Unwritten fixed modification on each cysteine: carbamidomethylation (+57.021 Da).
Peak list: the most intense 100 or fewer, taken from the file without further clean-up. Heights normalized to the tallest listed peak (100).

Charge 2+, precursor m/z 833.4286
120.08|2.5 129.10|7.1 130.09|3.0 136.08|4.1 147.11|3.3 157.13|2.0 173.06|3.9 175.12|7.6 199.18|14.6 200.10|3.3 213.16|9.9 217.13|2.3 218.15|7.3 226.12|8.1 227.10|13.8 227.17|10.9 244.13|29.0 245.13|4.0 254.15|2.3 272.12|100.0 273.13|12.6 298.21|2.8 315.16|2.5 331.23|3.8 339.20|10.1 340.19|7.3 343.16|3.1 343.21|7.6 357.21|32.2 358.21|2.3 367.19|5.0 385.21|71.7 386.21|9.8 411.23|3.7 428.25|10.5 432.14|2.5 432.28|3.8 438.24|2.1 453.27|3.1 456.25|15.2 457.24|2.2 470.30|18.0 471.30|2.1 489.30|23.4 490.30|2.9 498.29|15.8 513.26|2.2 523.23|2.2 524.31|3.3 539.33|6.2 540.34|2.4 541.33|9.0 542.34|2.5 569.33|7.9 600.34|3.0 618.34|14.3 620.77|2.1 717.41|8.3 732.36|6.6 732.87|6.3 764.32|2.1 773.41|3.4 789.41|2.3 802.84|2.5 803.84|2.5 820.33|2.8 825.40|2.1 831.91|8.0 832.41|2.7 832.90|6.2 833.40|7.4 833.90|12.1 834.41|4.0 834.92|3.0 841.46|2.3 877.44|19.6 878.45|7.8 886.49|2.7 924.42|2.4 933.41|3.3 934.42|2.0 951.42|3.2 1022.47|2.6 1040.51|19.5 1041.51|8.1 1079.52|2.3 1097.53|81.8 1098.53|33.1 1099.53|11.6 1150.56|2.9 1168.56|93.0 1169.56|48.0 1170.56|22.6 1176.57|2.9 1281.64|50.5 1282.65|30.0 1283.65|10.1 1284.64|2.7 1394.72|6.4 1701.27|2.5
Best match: N[Deamidated]GVIIAGYCVEGTLAK [0.99]
Elemental formula: C73H120N18O24S; Calculated mass: 1664.8444 Da; Mass error: -1.0 ppm; Protein: Cleavage and polyadenylation specificity factor subunit 3 (CPSF3, Q9UKF6); Residues: 350-365; Species: Homo sapiens; Precursor neutral mass: 1664.843 Da
Fragment assignments: 272.12 [b3]; 1168.56 [y11]; 1097.53 [y10]; 385.21 [b4]; 1281.64 [y12]; 1169.56 [y11 M+1]; 1098.53 [y10 M+1]; 357.21 [a4]; 1282.65 [y12 M+1]; 244.13 [a3]; 489.30 [y5]; 1170.56 [y11 M+2]; 877.44 [y8]; 1040.51 [y9]; 470.30 [a5]; 498.29 [b5]; 199.18 [internal II-CO]; 618.34 [y6]; 273.13 [b3 M+1]; 1099.53 [y10 M+2]; 227.17 [internal II]; 1283.65 [y12 M+2]; 213.16 [internal VI]; 386.21 [b4 M+1]; 541.33 [a6]; 717.41 [y7]; 1041.51 [y9 M+1]; 569.33 [b6]; 878.45 [y8 M+1]; 218.15 [y2]; 129.10 [y1-H2O]; 1394.72 [y13]; 367.19 [b4-H2O]; 136.08 [immonium Y]; 245.13 [a3 M+1]; 173.06 [b2]; 432.28 [y4]; 331.23 [y3]; 147.11 [y1]; 600.34 [y6-H2O]; 130.09 [y1-NH3]; 490.30 [y5 M+1]; 1150.56 [y11-H2O]; 298.21 [internal IIA]; 358.21 [a4 M+1]; 1079.52 [y10-H2O]; 789.41 [b8]; 471.30 [y5-H2O]

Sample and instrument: The sample was sourced from Homo sapiens. Conditions of this sample: strain: K562; treatment: none (nuclear proteome); extract: nuclear extract, FASP digest; method: label-free, SAX fractionation; fraction: SAX pH 8. Proteins were cut into peptides with trypsin. Tandem mass spectra were obtained by HCD.